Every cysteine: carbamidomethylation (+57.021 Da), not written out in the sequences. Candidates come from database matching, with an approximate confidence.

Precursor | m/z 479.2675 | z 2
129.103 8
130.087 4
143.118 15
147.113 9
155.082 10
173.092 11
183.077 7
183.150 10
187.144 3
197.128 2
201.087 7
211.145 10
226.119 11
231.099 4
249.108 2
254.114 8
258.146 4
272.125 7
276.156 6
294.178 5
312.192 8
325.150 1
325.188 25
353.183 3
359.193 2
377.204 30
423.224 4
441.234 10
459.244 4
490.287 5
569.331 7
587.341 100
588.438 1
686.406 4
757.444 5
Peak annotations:
- 147.113: y1 +K
- 276.156: y2 +E
- 377.204: y3 +T
- 490.287: y4 +I
- 587.341: y5 +P
- 294.178: y5++
- 686.406: y6 +V
- 757.444: y7 +A
- 201.087: b2 +EA
- 272.125: b3 +A
- 129.103: y1-H2O
- 130.087: y1-NH3
- 258.146: y2-H2O
- 359.193: y3-H2O
- 569.331: y5-H2O
- 183.077: b2-H2O
- 254.114: b3-H2O
- 353.183: b4-H2O
- 173.092: a2
- 183.150: int PI-CO
- 197.128: int VP
- 211.145: int PI
- 231.099: int TE
- 312.192: int PIT
- 441.234: int PITE
Candidate: EAAVPITEK
Reliability: confident, 99%
Precursor mass error: +2.7 ppm | Explained intensity: 78% | Protein match: Glucokinase regulatory protein (GCKR, Q14397) | Organism: Homo sapiens | Residues the ladder does not order: E1-A2

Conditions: Sample source (organism): Homo sapiens. For these spectra the fragmentation method was HCD.